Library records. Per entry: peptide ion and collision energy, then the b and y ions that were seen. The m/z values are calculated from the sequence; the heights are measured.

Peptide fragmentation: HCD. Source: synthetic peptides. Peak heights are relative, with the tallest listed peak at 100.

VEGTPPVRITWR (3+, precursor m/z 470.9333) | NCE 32
175.119 6 y1 | 229.118 11 b2 | 286.140 2 b3 | 464.280 5 y7++ | 512.806 32 y8++ | 563.330 3 y9++ |
575.330 1 y4 | 591.841 100 y10++ | 656.362 61 y11++

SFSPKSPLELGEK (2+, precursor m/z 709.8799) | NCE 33
147.113 43 y1 | 235.108 90 b2 | 276.155 11 y2 | 322.140 29 b3 | 333.177 48 y3 | 393.224 3 y7++ |
419.193 1 b4 | 446.261 52 y4 | 487.253 2 b9++ | 500.787 23 y9++ | 547.287 3 b5 | 549.314 100 y10++ |
575.304 18 y5 | 592.830 90 y11++ | 634.320 16 b6 | 666.364 6 y12++ | 688.388 5 y6 | 785.440 81 y7 |
844.456 5 b8 | 872.472 99 y8 | 973.499 11 b9 | 1000.567 24 y9 | 1086.583 3 b10 | 1097.620 59 y10 |
1143.604 2 b11 | 1184.652 18 y11 | 1272.647 4 b12

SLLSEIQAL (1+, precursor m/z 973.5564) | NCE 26
314.207 14 b3 | 331.198 12 y3 | 444.282 12 y4 | 530.282 64 b5 | 643.366 57 b6 | 771.425 43 b7 |
842.462 100 b8

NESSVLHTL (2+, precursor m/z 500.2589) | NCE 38
132.102 12 y1 | 233.150 30 y2 | 242.150 7 y4++ | 244.093 57 b2 | 331.125 7 b3 | 370.208 100 y3 |
483.293 36 y4 | 582.361 14 y5 | 669.393 16 y6 | 756.425 22 y7

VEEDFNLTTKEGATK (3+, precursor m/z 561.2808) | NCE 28
147.113 8 y1 | 229.118 40 b2 | 248.160 6 y2 | 358.161 2 b3 | 376.219 6 y4 | 418.230 3 y8++ |
474.772 3 y9++ | 505.262 6 y5 | 531.793 9 y10++ | 605.327 22 y11++ | 633.357 5 y6 | 662.841 26 y12++ |
727.362 100 y13++ | 734.404 11 y7 | 791.883 62 y14++ | 835.452 25 y8 | 948.536 9 y9 | 1062.579 6 y10

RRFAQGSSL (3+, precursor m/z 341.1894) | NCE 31
132.102 100 y1 | 157.108 12 b2++ | 219.134 24 y2 | 230.643 10 b3++ | 266.161 40 b4++ | 313.210 4 b2 |
330.190 53 b5++ | 358.701 76 b6++ | 402.217 64 b7++ | 445.733 19 b8++ | 531.315 27 b4 | 659.374 5 b5 |
716.395 16 b6 | 803.427 15 b7

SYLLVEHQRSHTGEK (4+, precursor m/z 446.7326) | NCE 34
147.113 38 y1 | 251.103 31 b2 | 276.155 10 y2 | 333.177 17 y3 | 360.516 5 y9+++ | 407.712 2 y7++ |
434.225 24 y4 | 436.553 7 y11+++ | 471.741 12 y8++ | 474.248 14 y12+++ | 511.943 5 y13+++ | 540.271 52 y9++ |
571.283 5 y5 | 604.792 62 y10++ | 654.326 100 y11++ | 658.315 5 y6 | 710.868 43 y12++ | 767.410 2 y13++ |
814.417 5 y7 | 942.475 10 y8 | 1079.534 5 y9

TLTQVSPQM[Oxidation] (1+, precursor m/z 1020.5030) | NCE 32
166.053 2 y1 | 215.139 7 b2 | 294.112 11 y2 | 316.187 2 b3 | 391.165 100 y3 | 444.245 5 b4 |
478.197 35 y4 | 543.314 4 b5 | 577.265 1 y5 | 630.346 3 b6